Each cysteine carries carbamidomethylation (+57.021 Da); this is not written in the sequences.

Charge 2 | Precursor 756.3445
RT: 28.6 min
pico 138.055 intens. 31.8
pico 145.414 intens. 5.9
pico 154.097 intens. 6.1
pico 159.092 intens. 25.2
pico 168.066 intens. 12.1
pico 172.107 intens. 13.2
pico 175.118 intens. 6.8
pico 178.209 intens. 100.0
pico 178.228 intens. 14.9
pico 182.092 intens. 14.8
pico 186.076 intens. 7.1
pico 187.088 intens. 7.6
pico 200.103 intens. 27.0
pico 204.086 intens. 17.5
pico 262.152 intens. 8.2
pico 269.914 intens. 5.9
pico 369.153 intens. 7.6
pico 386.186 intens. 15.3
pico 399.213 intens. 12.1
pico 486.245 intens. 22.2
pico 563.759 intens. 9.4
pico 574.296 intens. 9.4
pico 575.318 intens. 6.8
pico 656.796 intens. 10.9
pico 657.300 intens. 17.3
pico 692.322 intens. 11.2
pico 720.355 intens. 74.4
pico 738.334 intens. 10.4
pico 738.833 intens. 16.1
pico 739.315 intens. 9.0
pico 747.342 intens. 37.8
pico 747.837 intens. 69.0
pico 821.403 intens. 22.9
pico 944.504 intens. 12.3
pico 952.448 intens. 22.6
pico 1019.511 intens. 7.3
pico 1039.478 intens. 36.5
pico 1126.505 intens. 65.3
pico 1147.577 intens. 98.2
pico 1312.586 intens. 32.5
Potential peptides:
1) QAWSSMTPHSHSR (prob. 0.99)
Mods: none
Formula: C63H94N22O20S
Precursor error: +0.6 ppm
Share of listed intensity explained: 60%
Bonds covered: 11 of 12
Neutral mass: 1510.674 Da
Cleavage: one end was not made by the enzyme
Residues whose order the peaks leave open: P8-H9
Annotation: [(175.12, "y1"), (262.15, "y2"), (399.21, "y3"), (486.25, "y4"), (720.36, "y6"), (821.40, "y7"), (952.45, "y8"), (1039.48, "y9"), (1126.51, "y10"), (563.76, "y10^2+"), (1312.59, "y11"), (656.80, "y11^2+"), (692.32, "y12^2+"), (200.10, "b2"), (386.19, "b3"), (182.09, "b2-18"), (369.15, "b3-17"), (172.11, "a2"), (747.34, "prec-18^2+"), (747.84, "prec-17^2+"), (159.09, "W immonium"), (657.30, "y11^2+ isotope")]

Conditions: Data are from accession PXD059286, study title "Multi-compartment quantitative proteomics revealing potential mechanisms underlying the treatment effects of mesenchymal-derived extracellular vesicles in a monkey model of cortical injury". This one is from Macaca mulatta. Recorded for this sample: material: depleted plasma; health: cortical injury of primary motor cortex; time: 14 days after injury (before second infusion). The sample was digested using trypsin. Instrument = Orbitrap Fusion Lumos; fragmentation = HCD.